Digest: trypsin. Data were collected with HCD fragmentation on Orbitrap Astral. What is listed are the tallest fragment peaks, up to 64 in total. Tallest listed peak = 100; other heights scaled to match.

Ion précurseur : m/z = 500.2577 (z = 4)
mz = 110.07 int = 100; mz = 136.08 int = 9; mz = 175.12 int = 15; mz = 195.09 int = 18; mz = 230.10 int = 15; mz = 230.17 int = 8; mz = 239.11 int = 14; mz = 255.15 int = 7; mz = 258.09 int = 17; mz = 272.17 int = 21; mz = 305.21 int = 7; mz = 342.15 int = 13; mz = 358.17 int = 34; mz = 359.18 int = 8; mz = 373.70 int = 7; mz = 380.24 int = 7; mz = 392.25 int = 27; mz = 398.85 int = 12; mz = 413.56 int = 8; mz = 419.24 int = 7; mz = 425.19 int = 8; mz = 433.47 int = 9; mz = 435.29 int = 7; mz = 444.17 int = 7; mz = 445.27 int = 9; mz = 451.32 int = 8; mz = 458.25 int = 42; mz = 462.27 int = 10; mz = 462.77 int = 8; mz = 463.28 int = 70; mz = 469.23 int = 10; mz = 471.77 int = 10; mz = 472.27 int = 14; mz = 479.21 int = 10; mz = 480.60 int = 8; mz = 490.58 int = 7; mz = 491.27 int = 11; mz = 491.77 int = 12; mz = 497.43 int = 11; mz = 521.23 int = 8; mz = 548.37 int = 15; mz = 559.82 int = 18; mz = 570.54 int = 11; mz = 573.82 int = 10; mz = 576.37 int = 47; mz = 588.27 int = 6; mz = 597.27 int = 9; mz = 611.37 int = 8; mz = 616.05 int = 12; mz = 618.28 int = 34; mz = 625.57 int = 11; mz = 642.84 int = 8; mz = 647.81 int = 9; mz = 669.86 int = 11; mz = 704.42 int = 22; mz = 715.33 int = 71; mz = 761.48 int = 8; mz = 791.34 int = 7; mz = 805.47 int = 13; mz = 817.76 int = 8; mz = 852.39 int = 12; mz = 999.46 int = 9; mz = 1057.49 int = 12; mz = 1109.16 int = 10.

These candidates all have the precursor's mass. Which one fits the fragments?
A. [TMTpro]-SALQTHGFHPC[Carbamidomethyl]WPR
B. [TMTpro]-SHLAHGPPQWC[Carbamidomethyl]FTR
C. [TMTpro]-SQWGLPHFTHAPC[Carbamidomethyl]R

The answer is A, [TMTpro]-SALQTHGFHPC[Carbamidomethyl]WPR.

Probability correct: 99%
Assignments: 175.12 [y1], 272.17 [y2], 458.25 [y3], 618.28 [y4], 715.33 [y5], 358.17 [y5^2+], 852.39 [y6], 999.46 [y7], 597.27 [y9^2+], 392.25 [b1], 463.28 [b2], 576.37 [b3], 704.42 [b4], 805.47 [b5], 471.77 [b6^2+], 573.82 [b8^2+], 255.15 [y2-NH3], 445.27 [b2-H2O], 462.77 [b6-H2O^2+], 491.27 [b7-H2O^2+], 491.77 [b7-NH3^2+], 435.29 [a2], 548.37 [a3], 195.09 [internal HG], 230.10 [internal PC[Carbamidomethyl]-CO], 239.11 [internal TH], 258.09 [internal PC[Carbamidomethyl]], 342.15 [internal HGF], 444.17 [internal PC[Carbamidomethyl]W], 479.21 [internal HGFH], 110.07 [H immonium], 305.21 [intact tag]